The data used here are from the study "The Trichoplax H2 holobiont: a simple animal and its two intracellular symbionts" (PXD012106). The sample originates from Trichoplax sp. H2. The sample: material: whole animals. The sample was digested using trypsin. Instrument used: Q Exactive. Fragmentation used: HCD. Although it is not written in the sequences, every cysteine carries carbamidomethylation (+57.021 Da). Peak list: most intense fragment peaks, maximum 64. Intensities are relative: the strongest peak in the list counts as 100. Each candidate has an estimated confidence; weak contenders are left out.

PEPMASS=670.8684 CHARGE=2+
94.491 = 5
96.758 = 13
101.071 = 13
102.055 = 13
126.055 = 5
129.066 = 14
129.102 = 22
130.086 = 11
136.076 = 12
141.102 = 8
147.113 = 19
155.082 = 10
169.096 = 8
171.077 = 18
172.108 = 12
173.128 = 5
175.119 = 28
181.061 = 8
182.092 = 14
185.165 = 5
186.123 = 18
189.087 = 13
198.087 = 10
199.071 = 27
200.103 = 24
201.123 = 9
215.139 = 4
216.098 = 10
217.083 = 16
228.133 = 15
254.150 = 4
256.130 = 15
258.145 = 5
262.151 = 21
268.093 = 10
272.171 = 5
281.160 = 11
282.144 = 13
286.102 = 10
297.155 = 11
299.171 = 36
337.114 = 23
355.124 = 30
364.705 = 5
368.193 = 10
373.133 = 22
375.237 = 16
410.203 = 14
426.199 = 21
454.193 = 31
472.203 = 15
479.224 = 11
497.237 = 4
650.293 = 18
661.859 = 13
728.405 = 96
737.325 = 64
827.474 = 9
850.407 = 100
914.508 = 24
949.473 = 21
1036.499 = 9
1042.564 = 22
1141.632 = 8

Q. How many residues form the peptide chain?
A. Peptide length = 13 residues.

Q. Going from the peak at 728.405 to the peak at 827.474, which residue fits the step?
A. The spacing comes out at 99.069. That corresponds to valine (V), residue mass 99.068.

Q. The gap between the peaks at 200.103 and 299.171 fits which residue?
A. The observed gap, 99.068, agrees with the residue mass of valine (V), 99.068.

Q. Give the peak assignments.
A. 175.119: y1 +R, 728.405: y7, 364.705: y7(2+), 827.474: y8 +V, 914.508: y9 +S, 1042.564: y10 +Q, 1141.632: y11 +V, 200.103: b2 +QA, 299.171: b3 +V, 182.092: b2-H2O, 281.160: b3-H2O, 282.144: b3-NH3, 410.203: b4-NH3, 497.237: b5-NH3, 101.071: a1, 172.108: a2, 661.859: precursor-H2O(2+), 254.150: internal-VPG

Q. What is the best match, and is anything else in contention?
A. QAVQSVPGANLTR [0.99]
Further peaks fit a co-eluting peptide: ESSSVLSCDISR (2+, m/z 670.31): 217.083: b2, 262.151: y2, 375.237: y3, 650.293: y5, 737.325: y6, 850.407: y7, 949.473: y8